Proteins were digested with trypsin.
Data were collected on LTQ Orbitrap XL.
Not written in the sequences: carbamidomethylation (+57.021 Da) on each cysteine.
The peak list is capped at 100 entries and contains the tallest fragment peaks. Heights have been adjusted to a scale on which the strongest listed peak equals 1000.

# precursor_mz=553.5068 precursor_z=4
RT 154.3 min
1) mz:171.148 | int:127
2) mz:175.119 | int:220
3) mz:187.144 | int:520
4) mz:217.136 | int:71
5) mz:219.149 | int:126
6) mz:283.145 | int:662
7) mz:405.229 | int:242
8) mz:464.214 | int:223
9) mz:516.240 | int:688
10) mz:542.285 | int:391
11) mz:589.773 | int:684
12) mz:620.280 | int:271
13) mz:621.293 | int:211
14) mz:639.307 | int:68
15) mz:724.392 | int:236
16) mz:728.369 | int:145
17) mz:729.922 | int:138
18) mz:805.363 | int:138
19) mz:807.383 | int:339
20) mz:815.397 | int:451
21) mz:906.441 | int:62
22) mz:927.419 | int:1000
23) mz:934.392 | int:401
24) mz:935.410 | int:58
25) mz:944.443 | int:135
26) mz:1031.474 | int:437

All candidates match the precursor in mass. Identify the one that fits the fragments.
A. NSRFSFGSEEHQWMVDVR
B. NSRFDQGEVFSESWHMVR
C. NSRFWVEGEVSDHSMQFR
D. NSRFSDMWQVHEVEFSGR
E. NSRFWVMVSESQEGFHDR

Answer: B

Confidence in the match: 99%
Identified fragments:
ion	m/z
y1	175.119
y3	405.229
y7-NH3²⁺	464.214
y8²⁺	516.240
y4	542.285
y9²⁺	589.773
b5	620.280
y10²⁺	639.307
y5	728.369
b7	805.363
y6	815.397
y15²⁺	927.419
b8	934.392
y7	944.443
y8	1031.474